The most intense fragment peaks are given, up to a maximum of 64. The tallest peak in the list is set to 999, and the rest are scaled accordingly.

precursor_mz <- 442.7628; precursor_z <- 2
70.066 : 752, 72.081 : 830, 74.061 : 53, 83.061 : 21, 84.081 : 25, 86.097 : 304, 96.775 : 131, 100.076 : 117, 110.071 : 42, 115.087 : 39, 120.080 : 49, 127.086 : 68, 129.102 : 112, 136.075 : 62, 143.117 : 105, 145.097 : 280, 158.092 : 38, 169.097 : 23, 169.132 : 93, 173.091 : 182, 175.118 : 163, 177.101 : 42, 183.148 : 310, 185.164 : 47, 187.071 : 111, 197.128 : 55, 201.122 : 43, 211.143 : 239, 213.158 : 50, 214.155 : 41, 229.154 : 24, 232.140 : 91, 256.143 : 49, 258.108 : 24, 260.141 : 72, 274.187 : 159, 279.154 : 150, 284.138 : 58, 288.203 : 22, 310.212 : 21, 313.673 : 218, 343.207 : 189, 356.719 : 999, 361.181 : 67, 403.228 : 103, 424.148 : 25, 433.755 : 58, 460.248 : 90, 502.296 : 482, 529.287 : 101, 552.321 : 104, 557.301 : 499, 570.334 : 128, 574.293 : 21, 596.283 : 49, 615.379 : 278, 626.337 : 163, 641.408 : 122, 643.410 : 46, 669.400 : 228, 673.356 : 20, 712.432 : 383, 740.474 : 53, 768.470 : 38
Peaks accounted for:
ion	m/z
y1	175.12
y2	274.19
y3	403.23
y4	502.30
y5	615.38
y6	712.43
y6^2	356.72
b2	173.09
y1-NH3	158.09
a2	145.10
parent-H2O^2	433.76
internal PL-CO	183.15
internal LV-CO	185.16
internal PL	211.14
internal LV	213.16
internal PLV	310.21
immonium P	70.07
immonium V	72.08
immonium T	74.06
immonium L/I	86.10
Rank 1: ATPLVEVR
Conf.: 99%
Modified residues: none; Chemical formula: C39H69N11O12; Explained intensity: 60%; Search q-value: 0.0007; Precursor neutral mass: 883.511 Da; Termini: one end was not made by the enzyme

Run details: Experimental condition: organism: Synechococcus; treatment: cyanophage infection. Protease for the digest: trypsin. Instrument and fragmentation method: Q Exactive, HCD.